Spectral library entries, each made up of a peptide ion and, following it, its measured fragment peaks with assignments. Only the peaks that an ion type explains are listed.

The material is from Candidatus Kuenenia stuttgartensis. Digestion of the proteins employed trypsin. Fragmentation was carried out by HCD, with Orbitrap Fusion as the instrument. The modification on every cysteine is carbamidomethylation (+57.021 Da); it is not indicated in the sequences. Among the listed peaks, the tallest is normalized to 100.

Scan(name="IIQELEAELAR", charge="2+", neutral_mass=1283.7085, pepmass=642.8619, msms=[(175.12, 10, "y1"), (199.18, 66, "a2"), (215.14, 7, "internal-EL-CO"), (225.12, 4, "internal-EL-H2O"), (227.18, 22, "b2"), (230.11, 6, "internal-QE-CO"), (240.10, 5, "internal-QE-H2O"), (242.15, 9, "internal-IQ"), (243.14, 11, "internal-EL"), (246.16, 8, "y2"), (258.11, 17, "internal-QE"), (353.18, 2, "internal-IQE-H2O"), (354.17, 11, "internal-ELE-H2O"), (355.24, 13, "b3"), (359.24, 13, "y3"), (371.19, 11, "internal-IQE"), (372.18, 3, "internal-ELE"), (467.25, 3, "b4-NH3"), (484.28, 12, "b4"), (488.29, 15, "y4"), (520.77, 54, "y9-H2O++"), (559.32, 52, "y5"), (670.36, 7, "y6-H2O"), (688.37, 58, "y6"), (801.45, 63, "y7"), (912.48, 8, "y8-H2O"), (930.49, 77, "y8"), (1040.54, 12, "y9-H2O"), (1041.53, 26, "y9-NH3"), (1058.55, 100, "y9"), (1171.64, 8, "y10")])
Estimated confidence: very high, 99%

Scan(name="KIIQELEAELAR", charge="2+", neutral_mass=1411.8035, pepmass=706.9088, msms=[(157.13, 5, "internal-LA-CO"), (175.12, 8, "y1"), (185.13, 4, "internal-LA"), (199.18, 4, "internal-II-CO"), (214.19, 4, "a2"), (224.18, 4, "b2-H2O"), (225.16, 4, "b2-NH3"), (227.18, 4, "internal-II"), (242.15, 10, "internal-IQ"), (242.19, 11, "b2"), (243.14, 4, "internal-EL"), (327.28, 5, "a3"), (337.26, 8, "b3-H2O"), (355.27, 11, "b3"), (359.24, 7, "y3"), (371.19, 6, "internal-IQE"), (466.30, 4, "b4-NH3"), (488.28, 5, "y4"), (520.77, 5, "y9-H2O++"), (559.32, 16, "y5"), (612.38, 4, "b5"), (688.37, 21, "y6"), (697.91, 4, "precursor-H2O++"), (698.40, 7, "precursor-NH3++"), (801.45, 36, "y7"), (912.48, 4, "y8-H2O"), (930.49, 48, "y8"), (1040.54, 6, "y9-H2O"), (1041.53, 12, "y9-NH3"), (1054.58, 4, "b9"), (1058.55, 64, "y9"), (1171.64, 100, "y10"), (1284.72, 27, "y11")])
Estimated confidence: very high, 99%